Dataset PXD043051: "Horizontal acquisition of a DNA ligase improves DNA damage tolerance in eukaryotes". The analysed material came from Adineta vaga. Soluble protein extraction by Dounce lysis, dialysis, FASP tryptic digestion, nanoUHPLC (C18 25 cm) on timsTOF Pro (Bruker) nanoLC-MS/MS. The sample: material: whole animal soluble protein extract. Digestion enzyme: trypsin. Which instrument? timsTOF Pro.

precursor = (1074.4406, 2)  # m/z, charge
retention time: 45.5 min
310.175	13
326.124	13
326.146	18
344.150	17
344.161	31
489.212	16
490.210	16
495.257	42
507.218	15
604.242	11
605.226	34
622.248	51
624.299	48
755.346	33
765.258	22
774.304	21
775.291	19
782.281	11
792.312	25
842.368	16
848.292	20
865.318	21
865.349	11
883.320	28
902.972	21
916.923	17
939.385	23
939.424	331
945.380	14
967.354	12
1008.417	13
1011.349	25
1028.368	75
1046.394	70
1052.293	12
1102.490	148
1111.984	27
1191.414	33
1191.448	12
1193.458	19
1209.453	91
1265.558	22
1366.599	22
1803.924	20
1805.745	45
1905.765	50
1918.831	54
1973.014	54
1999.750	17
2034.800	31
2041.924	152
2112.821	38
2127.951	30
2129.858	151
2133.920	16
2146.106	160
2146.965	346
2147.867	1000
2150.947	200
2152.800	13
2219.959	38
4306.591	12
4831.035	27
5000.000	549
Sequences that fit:
* NQTYDC[Carbamidomethyl]TYYPSMEGQYK 0.99
Modifications: carbamidomethylation on C6 | Chemical formula: C93H130N22O33S2 | Calculated mass: 2146.8612 Da | Error: +2.5 ppm | Residues whose order the peaks leave open: N1-Q2, G14-Q15, Y16-K17
What each peak is:
m/z 310.175: y2+
m/z 326.146: b3-H2O+
m/z 344.161: b3+
m/z 489.212: b4-H2O+
m/z 495.257: y4+
m/z 507.218: b4+
m/z 604.242: b5-H2O+
m/z 605.226: b5-NH3+
m/z 622.248: b5+
m/z 624.299: y5+
m/z 755.346: y6+
m/z 765.258: b6-NH3+
m/z 782.281: b6+
m/z 842.368: y7+
m/z 865.318: b7-H2O+
m/z 883.320: b7+
m/z 939.424: y8+
m/z 1008.417: y16-H2O++
m/z 1028.368: b8-H2O+
m/z 1046.394: b8+
m/z 1102.490: y9+
m/z 1191.448: b9-H2O+
m/z 1209.453: b9+
m/z 1265.558: y10+
m/z 1366.599: y11+
m/z 1905.765: y15+
m/z 2147.867: precursor+